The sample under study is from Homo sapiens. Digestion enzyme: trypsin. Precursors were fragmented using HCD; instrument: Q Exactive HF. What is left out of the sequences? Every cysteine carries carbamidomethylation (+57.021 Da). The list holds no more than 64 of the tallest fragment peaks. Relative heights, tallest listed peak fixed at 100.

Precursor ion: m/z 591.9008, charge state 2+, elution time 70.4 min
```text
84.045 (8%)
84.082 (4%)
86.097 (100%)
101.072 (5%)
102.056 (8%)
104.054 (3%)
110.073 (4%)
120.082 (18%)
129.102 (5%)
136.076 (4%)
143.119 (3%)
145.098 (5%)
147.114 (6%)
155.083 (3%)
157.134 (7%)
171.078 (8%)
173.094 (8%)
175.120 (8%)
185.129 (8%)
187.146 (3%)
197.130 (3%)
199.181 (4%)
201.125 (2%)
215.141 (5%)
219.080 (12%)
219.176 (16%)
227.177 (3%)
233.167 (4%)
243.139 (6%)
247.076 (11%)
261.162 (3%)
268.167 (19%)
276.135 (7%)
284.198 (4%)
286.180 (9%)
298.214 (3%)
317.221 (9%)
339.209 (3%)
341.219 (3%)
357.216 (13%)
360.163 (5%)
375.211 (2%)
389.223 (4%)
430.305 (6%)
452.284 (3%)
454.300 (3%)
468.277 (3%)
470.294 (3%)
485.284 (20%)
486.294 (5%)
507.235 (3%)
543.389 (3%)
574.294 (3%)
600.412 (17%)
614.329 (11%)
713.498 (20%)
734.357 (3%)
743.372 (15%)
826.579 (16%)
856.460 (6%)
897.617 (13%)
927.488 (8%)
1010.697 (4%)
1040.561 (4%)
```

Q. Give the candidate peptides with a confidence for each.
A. ATLAIIGLIGLK (prob. 99%)

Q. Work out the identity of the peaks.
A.
imm. L/I: 86.097
y7: 713.498
b3-H2O: 268.167
y6: 600.412
y8: 826.579
y9: 897.617
b4: 357.216
b3: 286.180
y3: 317.221
b2: 173.094
int. LA: 185.129
int. LA-CO: 157.134
y1: 147.114
y4: 430.305
a2: 145.098
int. TL: 215.141
y1-H2O: 129.102
int. II-CO: 199.181
int. IIG: 284.198
imm. K-NH3: 84.082
y10: 1010.697
int. GLIG: 341.219
int. TL-H2O: 197.130
b2-H2O: 155.083
b4-H2O: 339.209
int. LAI: 298.214
b5-H2O: 452.284
y5: 543.389
int. TL-CO: 187.146
int. II: 227.177
Probably mixed in: DMLFQVLALEEPNVR [z=3] - y1 175.120, b2 247.076, b3 360.163, y4 485.284, y5 614.329, b6 734.357, y6 743.372, y7 856.460